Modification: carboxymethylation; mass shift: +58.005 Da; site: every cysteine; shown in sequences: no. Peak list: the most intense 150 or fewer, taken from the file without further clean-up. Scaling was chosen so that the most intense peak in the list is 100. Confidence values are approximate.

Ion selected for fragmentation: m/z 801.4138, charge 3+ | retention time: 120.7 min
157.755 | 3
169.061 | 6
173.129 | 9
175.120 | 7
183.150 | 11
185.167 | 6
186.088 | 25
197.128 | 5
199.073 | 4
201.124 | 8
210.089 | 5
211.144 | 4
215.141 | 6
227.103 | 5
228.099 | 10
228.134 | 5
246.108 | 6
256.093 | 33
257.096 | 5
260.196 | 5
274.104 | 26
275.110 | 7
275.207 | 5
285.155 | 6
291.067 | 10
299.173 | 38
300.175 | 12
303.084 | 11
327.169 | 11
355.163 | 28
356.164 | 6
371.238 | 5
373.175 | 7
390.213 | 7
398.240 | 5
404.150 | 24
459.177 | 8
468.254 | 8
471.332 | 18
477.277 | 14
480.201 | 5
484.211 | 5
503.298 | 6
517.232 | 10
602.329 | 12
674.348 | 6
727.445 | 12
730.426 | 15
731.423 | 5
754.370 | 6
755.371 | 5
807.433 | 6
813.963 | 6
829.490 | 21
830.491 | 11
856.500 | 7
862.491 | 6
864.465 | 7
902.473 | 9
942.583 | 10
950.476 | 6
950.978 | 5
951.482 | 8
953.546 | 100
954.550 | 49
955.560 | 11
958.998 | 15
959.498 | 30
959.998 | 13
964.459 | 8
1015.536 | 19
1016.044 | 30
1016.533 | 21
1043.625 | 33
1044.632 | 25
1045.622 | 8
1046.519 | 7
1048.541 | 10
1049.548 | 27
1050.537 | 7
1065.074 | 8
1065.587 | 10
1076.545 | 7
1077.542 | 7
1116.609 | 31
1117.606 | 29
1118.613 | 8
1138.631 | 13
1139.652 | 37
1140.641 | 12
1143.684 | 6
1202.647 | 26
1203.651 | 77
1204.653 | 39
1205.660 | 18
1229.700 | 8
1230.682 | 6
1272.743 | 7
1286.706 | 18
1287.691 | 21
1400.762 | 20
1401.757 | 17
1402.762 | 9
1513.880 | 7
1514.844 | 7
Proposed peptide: DGTVLCELINGLYPEGQAPVKK
Chance of being right: 0.99
Elemental formula: C106H172N26O35S; Calculated monoisotopic mass: 2401.2199 Da; Precursor error: -0.1 ppm; Intensity explained: 45%; Bond coverage: 13 of 21; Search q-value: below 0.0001; Observed mass: 2401.220 Da; Residues the ladder does not order: D1-T3, C6-E7, G16-A18, P19-V20
Assignments:
275.207 → y2
471.332 → y4
727.445 → y7
856.500 → y8
953.546 → y9
477.277 → y9++
1116.609 → y10
1229.700 → y11
1286.706 → y12
1400.762 → y13
813.963 → y15++
958.998 → y17++
1015.536 → y18++
1065.074 → y19++
274.104 → b3
373.175 → b4
950.476 → y17-NH3++
256.093 → b3-H2O
355.163 → b4-H2O
468.254 → b5-H2O
246.108 → a3
285.155 → int(ING)
398.240 → int(LING)
404.150 → int(LCE)
517.232 → int(LCEL)
257.096 → b3-H2O M+1
275.110 → b3 M+1
356.164 → b4-H2O M+1
950.978 → y17-NH3++ M+1
951.482 → y17-NH3++ M+2
954.550 → y9 M+1
955.560 → y9 M+2
959.498 → y17++ M+1
959.998 → y17++ M+2
1016.044 → y18++ M+1
1117.606 → y10 M+1
1118.613 → y10 M+2
1401.757 → y13 M+1
1402.762 → y13 M+2

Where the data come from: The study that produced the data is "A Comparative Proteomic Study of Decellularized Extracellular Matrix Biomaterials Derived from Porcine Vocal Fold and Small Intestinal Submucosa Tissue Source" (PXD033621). The sample under study is from Sus scrofa. Sample conditions: material: vocal fold; treatment: decellularized. The digestion used trypsin. Instrument: Orbitrap Fusion.